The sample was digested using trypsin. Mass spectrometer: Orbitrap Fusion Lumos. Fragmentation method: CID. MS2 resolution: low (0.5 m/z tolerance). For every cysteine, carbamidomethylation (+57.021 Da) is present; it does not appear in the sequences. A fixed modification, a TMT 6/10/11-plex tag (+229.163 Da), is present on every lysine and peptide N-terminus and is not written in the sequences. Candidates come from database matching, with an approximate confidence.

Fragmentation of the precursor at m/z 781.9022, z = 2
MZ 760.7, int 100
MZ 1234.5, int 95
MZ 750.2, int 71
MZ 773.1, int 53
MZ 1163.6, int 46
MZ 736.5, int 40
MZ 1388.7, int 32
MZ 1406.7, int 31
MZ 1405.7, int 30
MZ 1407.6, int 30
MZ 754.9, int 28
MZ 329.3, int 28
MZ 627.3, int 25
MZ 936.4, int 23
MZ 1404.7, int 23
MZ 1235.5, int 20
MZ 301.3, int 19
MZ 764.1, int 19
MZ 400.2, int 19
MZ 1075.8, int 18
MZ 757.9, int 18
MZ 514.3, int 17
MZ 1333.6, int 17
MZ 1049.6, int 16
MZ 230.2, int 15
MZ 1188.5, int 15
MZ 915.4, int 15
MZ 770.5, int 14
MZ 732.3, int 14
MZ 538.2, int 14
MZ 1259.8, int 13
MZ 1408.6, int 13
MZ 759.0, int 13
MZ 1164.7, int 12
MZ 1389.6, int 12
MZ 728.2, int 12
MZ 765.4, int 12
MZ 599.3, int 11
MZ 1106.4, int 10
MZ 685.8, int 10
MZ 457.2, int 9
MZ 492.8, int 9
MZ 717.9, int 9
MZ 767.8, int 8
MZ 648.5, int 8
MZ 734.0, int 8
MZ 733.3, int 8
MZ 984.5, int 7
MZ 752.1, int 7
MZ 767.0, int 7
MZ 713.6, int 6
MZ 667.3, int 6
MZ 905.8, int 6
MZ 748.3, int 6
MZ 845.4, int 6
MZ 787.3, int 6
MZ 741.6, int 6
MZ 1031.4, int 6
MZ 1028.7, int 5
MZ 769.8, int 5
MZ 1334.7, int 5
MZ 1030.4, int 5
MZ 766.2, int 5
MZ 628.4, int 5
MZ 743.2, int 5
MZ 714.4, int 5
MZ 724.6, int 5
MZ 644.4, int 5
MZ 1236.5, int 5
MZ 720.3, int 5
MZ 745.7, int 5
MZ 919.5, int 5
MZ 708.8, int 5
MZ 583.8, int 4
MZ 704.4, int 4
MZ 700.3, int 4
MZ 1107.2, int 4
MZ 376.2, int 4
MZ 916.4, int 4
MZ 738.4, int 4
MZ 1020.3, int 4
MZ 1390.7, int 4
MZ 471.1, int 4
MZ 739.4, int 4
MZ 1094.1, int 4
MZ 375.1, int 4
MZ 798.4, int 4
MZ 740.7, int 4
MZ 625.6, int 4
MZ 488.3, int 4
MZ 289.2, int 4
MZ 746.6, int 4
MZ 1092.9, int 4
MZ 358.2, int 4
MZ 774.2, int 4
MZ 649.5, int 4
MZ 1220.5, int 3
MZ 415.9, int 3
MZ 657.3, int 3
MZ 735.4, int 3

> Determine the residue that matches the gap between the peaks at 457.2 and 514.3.
The gap amounts to 57.1; the matching residue is glycine (G) at residue mass 57.0.

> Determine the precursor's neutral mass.
Result 1561.790 Da; calc: (m/z − 1.00728) × 2.

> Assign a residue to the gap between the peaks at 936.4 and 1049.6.
The gap equals 113.2 and corresponds to leucine or isoleucine (L/I), which has a residue mass of 113.1.

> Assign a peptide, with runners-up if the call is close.
VAGGICQCLAER
How sure: 99%

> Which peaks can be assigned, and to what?
1234.5 y11 | 773.1 parent-H2O++ | 1163.6 y10 | 1388.7 b11 | 329.3 b1 | 627.3 b5 | 936.4 y7 | 1235.5 y11 iso1 | 301.3 a1 | 400.2 b2 | 514.3 b4 | 1049.6 y8 | 1188.5 b9 | 915.4 b7 | 1164.7 y10 iso1 | 1389.6 b11 iso1 | 599.3 a5 | 1106.4 y9 | 457.2 b3 | 787.3 b6 | 628.4 b5 iso1 | 916.4 b7 iso1 | 375.1 y3 | 488.3 y4 | 358.2 y3-NH3

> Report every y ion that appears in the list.
y3, y4, y7, y8, y9, y10 and y11.

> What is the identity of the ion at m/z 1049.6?
mz=1049.6; ion=y8; description=the last 8 residues (ICQCLAER), charge 1+

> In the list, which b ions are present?
b1, b2, b3, b4, b5, b6, b7, b9 and b11.

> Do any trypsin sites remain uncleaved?
Missed cleavages: none.